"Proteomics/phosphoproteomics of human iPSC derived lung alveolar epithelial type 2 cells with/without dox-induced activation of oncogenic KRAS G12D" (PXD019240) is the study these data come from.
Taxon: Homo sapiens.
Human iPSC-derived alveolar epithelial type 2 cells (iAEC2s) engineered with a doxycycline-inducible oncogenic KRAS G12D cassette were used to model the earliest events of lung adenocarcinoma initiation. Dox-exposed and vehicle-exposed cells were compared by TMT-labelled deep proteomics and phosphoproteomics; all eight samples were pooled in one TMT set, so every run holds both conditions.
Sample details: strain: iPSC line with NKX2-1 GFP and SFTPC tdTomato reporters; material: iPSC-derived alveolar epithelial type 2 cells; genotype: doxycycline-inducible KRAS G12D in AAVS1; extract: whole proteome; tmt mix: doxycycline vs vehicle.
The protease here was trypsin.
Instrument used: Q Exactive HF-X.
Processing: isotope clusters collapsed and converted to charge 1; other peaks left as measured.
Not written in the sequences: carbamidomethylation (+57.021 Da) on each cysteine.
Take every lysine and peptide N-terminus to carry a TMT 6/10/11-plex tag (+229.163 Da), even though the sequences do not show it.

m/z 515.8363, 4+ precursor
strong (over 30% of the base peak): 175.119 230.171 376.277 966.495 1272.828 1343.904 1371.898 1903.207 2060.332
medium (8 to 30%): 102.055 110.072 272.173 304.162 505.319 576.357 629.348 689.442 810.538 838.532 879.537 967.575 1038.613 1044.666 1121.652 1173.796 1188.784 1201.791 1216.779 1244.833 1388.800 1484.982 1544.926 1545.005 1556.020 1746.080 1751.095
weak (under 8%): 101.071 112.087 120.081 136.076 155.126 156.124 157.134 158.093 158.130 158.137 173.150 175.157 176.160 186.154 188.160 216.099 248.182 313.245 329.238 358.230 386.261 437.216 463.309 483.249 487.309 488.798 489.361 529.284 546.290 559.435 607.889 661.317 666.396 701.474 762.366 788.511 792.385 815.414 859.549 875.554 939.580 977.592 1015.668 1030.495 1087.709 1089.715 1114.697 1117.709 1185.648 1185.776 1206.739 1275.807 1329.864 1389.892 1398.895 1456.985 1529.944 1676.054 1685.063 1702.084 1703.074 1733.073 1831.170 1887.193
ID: QKKEAVLAEK
Est. probability: 99%
Monoisotopic mass: 2059.3177 Da; Share of listed intensity explained: 43%; Cleavages seen: 7 of 9; Source protein: Pre-rRNA-processing protein TSR1 homolog (TSR1, Q2NL82); Position in protein: 63-72; Protein's organism: Homo sapiens; Neutral mass: 2059.316 Da; Stretches of unproven order: K2-E4
Marked peaks: 101.071 = imm. Q, 102.055 = imm. E, 230.171 = whole tag, 358.230 = b1, 376.277 = y1, 487.309 = y2-H2O, 505.319 = y2, 576.357 = y3, 689.442 = y4, 788.511 = y5, 859.549 = y6, 1173.796 = a4, 1201.791 = b4, 1244.833 = a5, 1272.828 = b5, 1343.904 = a6, 1371.898 = b6, 1456.985 = a7, 1484.982 = b7, 1556.020 = b8, 1685.063 = b9, 2060.332 = precursor